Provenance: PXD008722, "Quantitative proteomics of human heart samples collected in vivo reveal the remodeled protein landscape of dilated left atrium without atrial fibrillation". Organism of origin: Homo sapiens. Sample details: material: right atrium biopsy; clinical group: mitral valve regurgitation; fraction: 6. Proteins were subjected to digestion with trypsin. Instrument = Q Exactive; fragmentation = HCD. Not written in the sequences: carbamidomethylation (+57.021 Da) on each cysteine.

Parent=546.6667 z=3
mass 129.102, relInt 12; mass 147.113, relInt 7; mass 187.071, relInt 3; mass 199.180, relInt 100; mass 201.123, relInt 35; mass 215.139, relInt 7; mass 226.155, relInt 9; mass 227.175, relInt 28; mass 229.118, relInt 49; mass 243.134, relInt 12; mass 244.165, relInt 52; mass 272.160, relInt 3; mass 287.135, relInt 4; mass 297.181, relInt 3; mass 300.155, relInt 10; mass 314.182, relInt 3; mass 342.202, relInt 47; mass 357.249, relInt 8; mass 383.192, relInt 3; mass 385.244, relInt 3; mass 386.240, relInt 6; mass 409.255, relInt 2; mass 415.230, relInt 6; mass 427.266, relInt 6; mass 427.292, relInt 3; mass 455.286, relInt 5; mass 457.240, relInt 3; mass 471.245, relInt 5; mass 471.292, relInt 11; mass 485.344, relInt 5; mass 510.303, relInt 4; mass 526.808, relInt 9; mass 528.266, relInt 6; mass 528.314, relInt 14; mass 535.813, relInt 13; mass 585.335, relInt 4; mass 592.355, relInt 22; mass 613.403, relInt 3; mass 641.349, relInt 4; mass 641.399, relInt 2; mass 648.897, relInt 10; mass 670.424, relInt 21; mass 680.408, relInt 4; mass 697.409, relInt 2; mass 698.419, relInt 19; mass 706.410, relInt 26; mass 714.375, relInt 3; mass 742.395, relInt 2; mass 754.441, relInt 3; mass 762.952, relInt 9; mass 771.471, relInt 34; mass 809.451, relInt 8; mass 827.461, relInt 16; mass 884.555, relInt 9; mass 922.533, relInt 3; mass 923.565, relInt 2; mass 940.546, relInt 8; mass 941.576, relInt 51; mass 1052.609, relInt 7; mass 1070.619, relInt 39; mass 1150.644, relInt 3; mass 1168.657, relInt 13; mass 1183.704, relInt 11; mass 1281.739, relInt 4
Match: LLDLLEGLTGQKLPK 99%
Mods: none
Chemical formula: C75H132N18O22
Theoretical neutral mass: 1636.9764 Da
Error: +1.2 ppm
Explained intensity: 85%
Bond coverage: 14 of 14
Order not fixed by the main ion series: none
Ion assignments: y1 = 147.113, y2 = 244.165, y3 = 357.249, y4 = 485.344, y5 = 613.403, y6 = 670.424, y7 = 771.471, y7²⁺ = 386.240, y8 = 884.555, y9 = 941.576, y9²⁺ = 471.292, y10 = 1070.619, y10²⁺ = 535.813, y11 = 1183.704, y11²⁺ = 592.355, y12²⁺ = 648.897, y13²⁺ = 706.410, y14²⁺ = 762.952, b2 = 227.175, b3 = 342.202, b4 = 455.286, b6 = 697.409, b7 = 754.441, b12 = 1281.739, y1-H2O = 129.102, y2-H2O = 226.155, y9-H2O = 923.565, y10-H2O = 1052.609, y10-H2O²⁺ = 526.808, a2 = 199.180, a4 = 427.292, int EG = 187.071, int LD-CO = 201.123, int LT = 215.139, int LD = 229.118, int LE = 243.134, int GLT = 272.160, int TGQ = 287.135, int LEG = 300.155, int GQK = 314.182, int TGQK = 415.230, int GQKL = 427.266, int DLLE = 471.245